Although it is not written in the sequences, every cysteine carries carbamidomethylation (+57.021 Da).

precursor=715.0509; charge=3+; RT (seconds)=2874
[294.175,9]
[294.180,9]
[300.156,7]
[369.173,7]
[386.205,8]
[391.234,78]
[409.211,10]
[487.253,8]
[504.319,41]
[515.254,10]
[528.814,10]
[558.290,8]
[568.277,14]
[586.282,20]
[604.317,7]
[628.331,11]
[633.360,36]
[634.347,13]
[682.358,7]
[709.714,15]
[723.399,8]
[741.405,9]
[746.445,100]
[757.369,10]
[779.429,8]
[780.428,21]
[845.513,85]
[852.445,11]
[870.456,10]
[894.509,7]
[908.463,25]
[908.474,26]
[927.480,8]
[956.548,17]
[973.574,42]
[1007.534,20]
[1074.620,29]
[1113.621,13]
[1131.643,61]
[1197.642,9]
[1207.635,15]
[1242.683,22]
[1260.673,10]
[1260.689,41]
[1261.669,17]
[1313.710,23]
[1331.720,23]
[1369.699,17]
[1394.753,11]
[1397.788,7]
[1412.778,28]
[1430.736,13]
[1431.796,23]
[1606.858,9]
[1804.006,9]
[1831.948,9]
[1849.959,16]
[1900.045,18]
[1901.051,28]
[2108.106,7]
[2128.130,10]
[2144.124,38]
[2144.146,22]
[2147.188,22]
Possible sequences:
1. ENPPKELAGSLVEEIKDFK: fairly confident, 90%
Mods: none | Formula: C96H155N23O32 | Calculated monoisotopic mass: 2142.1208 Da | Explained intensity: 19% | Backbone bonds with an ion: 8 of 18 | Residues the ladder does not order: E1-N2, P3-G9, S10-L11, E14-I15, F18-K19
Matched peaks: {"294.18": "y2", "409.21": "y3", "779.43": "y6", "908.47": "y7", "1007.53": "y8", "1207.64": "y10", "1900.05": "y17", "1606.86": "b15", "1849.96": "b17", "633.36": "y5-NH3", "1431.80": "y13-NH3", "780.43": "y14-H2O 2+", "1831.95": "b17-H2O", "1901.05": "y17 isotope"}

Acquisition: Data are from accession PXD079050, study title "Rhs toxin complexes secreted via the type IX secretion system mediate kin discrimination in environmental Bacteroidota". The sample was prepared from Chryseobacterium nematophagum. Recorded for this sample: material: culture supernatant (secreted proteins); time: overnight culture; extract: TCA precipitation. Digested with trypsin. Acquisition was done on timsTOF HT.